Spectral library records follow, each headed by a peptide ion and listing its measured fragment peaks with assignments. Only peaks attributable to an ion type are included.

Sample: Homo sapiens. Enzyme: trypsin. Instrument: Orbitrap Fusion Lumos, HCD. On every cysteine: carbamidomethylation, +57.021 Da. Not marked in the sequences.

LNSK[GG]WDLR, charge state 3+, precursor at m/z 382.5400
'159.091','1393'[Imm-W] '175.118','2920'[y1] '211.108','858'[b2-NH3] '228.134','789'[b2] '271.176','464'[y2-NH3] '288.203','10000'[y2] '403.230','2583'[y3] '589.311','4736'[y4]
Est. probability: 0.99

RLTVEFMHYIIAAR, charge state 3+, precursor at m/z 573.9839
'173.129','527'[int TV-CO] '175.118','1715'[y1] '201.123','1373'[int TV] '301.129','591'[int HY] '317.192','747'[y3] '422.246','2655'[y7^2] '430.278','3024'[y4] '507.764','5550'[b8^2] '543.362','6883'[y5] '568.309','790'[p-NH3^3]
'589.296','2641'[b9^2] '599.354','3195'[b5] '645.836','883'[b10^2] '646.340','1044'[b10^2 isotope] '706.425','10000'[y6] '746.420','4338'[b6] '843.488','2281'[y7] '877.461','9437'[b7] '974.532','826'[y8] '1014.511','910'[b8]
Est. probability: 0.99